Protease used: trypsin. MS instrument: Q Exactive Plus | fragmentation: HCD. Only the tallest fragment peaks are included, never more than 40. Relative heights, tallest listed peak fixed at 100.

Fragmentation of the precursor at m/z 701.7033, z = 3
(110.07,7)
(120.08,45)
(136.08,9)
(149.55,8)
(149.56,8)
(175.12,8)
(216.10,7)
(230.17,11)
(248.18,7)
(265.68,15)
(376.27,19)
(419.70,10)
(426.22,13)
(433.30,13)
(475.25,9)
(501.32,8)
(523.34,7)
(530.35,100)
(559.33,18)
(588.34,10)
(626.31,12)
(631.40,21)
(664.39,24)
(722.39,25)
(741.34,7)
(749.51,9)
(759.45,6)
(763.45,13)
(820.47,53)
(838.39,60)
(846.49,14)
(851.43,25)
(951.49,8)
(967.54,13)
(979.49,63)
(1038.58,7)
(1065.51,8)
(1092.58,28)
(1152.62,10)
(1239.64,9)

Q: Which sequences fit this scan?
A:
1. (+229.16)-LTGYVGFANLPN(+0.98)QWHR (98%)

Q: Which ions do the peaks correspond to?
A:
- immonium H, 110.07
- immonium F, 120.08
- immonium Y, 136.08
- y1, 175.12
- whole tag, 230.17
- y6++, 419.70
- b3, 501.32
- y4, 626.31
- b4, 664.39
- y5, 741.34
- b5, 763.45
- b6, 820.47
- y6, 838.39
- y7, 951.49
- b7, 967.54
- b8, 1038.58
- y8, 1065.51
- b9, 1152.62

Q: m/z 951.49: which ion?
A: It is y7 at m/z 951.49: the last 7 residues (LPNQWHR), charge 1+.

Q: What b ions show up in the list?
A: b3, b4, b5, b6, b7, b8 and b9.

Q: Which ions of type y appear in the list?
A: y1, y4, y5, y6, y7 and y8.